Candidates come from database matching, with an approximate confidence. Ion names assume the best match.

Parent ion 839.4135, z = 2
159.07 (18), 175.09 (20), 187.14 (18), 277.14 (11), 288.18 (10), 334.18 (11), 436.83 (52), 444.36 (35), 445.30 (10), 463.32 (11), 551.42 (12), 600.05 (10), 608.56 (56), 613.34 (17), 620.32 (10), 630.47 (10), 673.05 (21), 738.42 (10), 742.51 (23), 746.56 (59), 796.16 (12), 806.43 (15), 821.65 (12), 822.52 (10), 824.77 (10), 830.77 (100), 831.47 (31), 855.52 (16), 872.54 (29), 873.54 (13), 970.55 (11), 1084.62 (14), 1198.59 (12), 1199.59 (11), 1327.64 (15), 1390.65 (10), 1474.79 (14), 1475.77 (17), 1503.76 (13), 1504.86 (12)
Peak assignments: a2 (159.07) | y1 (175.09) | b2 (187.14) | y2 (288.18) | b3 (334.18) | y7(2+) (436.83) | y3 (444.36) | b4 (463.32) | y9(2+) (551.42) | y10(2+) (608.56) | y5-17 (613.34) | y5 (630.47) | y11(2+) (673.05) | y6-17 (742.51) | y12(2+) (746.56) | y13(2+) (796.16) | b7 (806.43) | precursor-18(2+) (830.77) | y7-17 (855.52) | y7 (872.54) | y7 isotope (873.54) | y8-17 (970.55) | y9-17 (1084.62) | y10-17 (1198.59) | y10-17 isotope (1199.59) | y11-17 (1327.64) | b12 (1390.65) | y12-17 (1474.79) | a13 (1475.77) | b13 (1503.76) | b13 isotope (1504.86)
Likeliest peptide: SVFENNDLEADRLR
Conf.: very strong
Lower-ranked matches: none found
PTMs: none | Precursor mass error: +0.4 ppm | Backbone bonds with an ion: 10 of 13 | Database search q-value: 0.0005 | Neutral mass: 1676.812 Da

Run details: Experimental condition: organism: enrichment culture (Acetobacterium wieringae and Comamonas sp.); material: cells; medium: H2/bicarbonate minimal medium; treatment: isoprene; time: 10 days. Cleavage enzyme: trypsin. Acquisition details: instrument Orbitrap Fusion Lumos, fragmentation HCD. Fragments were measured at unit resolution, so match them within 0.5 m/z.